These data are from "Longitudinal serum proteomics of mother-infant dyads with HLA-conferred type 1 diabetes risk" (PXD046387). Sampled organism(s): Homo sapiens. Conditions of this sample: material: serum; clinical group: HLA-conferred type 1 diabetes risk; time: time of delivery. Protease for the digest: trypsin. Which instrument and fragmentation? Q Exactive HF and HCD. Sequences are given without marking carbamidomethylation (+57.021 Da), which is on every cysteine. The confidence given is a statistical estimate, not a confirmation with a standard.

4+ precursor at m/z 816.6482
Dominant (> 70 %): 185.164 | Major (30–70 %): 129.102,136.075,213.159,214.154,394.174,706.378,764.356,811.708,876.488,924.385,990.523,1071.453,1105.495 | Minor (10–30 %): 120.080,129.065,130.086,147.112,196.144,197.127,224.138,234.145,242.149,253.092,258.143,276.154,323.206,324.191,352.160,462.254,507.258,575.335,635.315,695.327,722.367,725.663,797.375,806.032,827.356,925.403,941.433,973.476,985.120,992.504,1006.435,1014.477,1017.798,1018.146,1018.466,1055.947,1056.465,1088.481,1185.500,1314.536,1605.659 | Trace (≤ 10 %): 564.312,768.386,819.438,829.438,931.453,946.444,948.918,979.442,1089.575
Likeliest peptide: VLVDHFGYTKDDKHEQDM[Oxidation]VNGIMLSVEK
Chance of being right: 90%
Chemical formula: C142H223N37O47S2
Calculated mass: 3262.5638 Da
Bonds covered: 13 of 27
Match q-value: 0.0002
From protein: Apolipoprotein B-100 (APOB, P04114)
Taxon: Homo sapiens
Neutral mass: 3262.564 Da
Order not fixed by the main ion series: V1-L2, V3-D4, F6-Y8, T9-D17, G21-I22, S25-V26
Assignments: {"120.080": "immonium F", "129.102": "y1-H2O", "130.086": "y1-NH3", "136.075": "immonium Y", "147.112": "y1", "185.164": "a2", "213.159": "b2", "258.143": "y2-H2O", "276.154": "y2", "352.160": "internal VDH", "462.254": "y4", "564.312": "b5", "575.335": "y5", "706.378": "y6", "725.663": "b18 3+", "876.488": "y8", "931.453": "b8", "946.444": "y24 3+", "990.523": "y9", "1014.477": "b17 2+", "1017.798": "y26 3+"}